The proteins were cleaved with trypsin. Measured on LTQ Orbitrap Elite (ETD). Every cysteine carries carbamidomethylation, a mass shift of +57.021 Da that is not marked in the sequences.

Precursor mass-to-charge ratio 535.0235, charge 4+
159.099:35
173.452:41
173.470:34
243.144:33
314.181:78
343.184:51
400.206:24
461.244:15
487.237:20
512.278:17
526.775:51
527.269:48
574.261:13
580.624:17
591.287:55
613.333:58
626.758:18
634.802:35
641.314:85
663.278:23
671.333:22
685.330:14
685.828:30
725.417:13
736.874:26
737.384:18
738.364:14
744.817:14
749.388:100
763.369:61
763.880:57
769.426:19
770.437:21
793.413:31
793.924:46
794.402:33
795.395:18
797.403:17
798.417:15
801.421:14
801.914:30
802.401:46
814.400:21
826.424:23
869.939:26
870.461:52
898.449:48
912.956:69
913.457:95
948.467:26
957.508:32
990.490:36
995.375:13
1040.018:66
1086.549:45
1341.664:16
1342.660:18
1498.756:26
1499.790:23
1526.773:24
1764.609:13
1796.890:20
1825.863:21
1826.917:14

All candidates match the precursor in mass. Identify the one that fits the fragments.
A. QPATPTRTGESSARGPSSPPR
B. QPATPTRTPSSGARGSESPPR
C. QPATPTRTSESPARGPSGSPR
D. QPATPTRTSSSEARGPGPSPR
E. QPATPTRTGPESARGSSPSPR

Answer: C, QPATPTRTSESPARGPSGSPR.

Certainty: near certain, 99%
Peak assignments: 749.39 [c14^2]; 913.46 [z18^2 isotope]; 641.31 [z7]; 314.18 [c3]; 912.96 [z18^2]; 763.37 [z15^2]; 613.33 [c6]; 591.29 [z12^2]; 870.46 [c8]; 526.78 [z11^2]; 343.18 [z3]; 898.45 [c18^2]; 1086.55 [c10]; 990.49 [c20^2]; 634.80 [z13^2]; 159.10 [z1]; 243.14 [c2]; 957.51 [c9]; 948.47 [z19^2]; 869.94 [c17^2]; 400.21 [z4]; 826.42 [c16^2]; 671.33 [c13^2]; 487.24 [z5]; 769.43 [c7]; 1342.66 [c13 isotope]; 512.28 [c5]; 797.40 [z8]; 1341.66 [c13]; 798.42 [z8+H]; 685.33 [z14^2]